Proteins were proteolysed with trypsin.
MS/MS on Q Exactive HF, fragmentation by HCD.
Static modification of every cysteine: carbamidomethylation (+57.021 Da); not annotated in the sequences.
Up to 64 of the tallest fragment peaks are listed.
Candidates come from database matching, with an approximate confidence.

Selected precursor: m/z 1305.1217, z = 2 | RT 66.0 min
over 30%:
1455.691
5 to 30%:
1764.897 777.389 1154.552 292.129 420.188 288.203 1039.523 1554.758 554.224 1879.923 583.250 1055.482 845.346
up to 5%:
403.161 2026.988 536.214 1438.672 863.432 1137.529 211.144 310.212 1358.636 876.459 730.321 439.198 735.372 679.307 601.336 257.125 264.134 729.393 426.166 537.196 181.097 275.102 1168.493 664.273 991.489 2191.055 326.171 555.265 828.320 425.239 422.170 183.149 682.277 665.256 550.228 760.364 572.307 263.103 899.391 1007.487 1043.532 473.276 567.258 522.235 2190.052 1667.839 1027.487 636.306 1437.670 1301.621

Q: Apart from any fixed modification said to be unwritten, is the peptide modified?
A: Negative.

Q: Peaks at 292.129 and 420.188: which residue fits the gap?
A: The gap amounts to 128.059; the matching residue is glutamine (Q) at residue mass 128.059.

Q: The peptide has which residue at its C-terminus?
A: Arginine (R).

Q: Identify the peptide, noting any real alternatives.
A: YQQYFDPLVPGFDYVPYNDIR
Match confidence: 99%

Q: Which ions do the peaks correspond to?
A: 183.149 -> int. PL-CO | 211.144 -> int. PL | 257.125 -> int. QQ | 263.103 -> int. FD | 264.134 -> a2+ | 275.102 -> b2-NH3+ | 288.203 -> y2+ | 292.129 -> b2+ | 310.212 -> int. PLV | 326.171 -> int. DPL | 403.161 -> b3-NH3+ | 420.188 -> b3+ | 425.239 -> int. DPLV | 426.166 -> int. YFD | 439.198 -> int. QYF | 554.224 -> int. QYFD | 567.258 -> int. QQYF | 583.250 -> b4+ | 679.307 -> int. PGFDYV | 730.321 -> b5+ | 760.364 -> y6-NH3+ | 777.389 -> y6+ | 828.320 -> b6-NH3+ | 845.346 -> b6+ | 876.459 -> y7+ | 1027.487 -> a8+ | 1039.523 -> y8+ | 1055.482 -> b8+ | 1137.529 -> b9-NH3+ | 1154.552 -> b9+ | 1301.621 -> y10+ | 1358.636 -> y11+ | 1438.672 -> b12-NH3+ | 1455.691 -> b12+ | 1554.758 -> y13+ | 1667.839 -> y14+ | 1764.897 -> y15+ | 1879.923 -> y16+ | 2026.988 -> y17+ | 2190.052 -> y18+ | 2191.055 -> y18+ isotope

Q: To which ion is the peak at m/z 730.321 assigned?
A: That's b5+ at m/z 730.321, in other words the first 5 residues (YQQYF), charge 1+.

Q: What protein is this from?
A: Acetylornithine aminotransferase (argD, P73133), residues 176 to 196.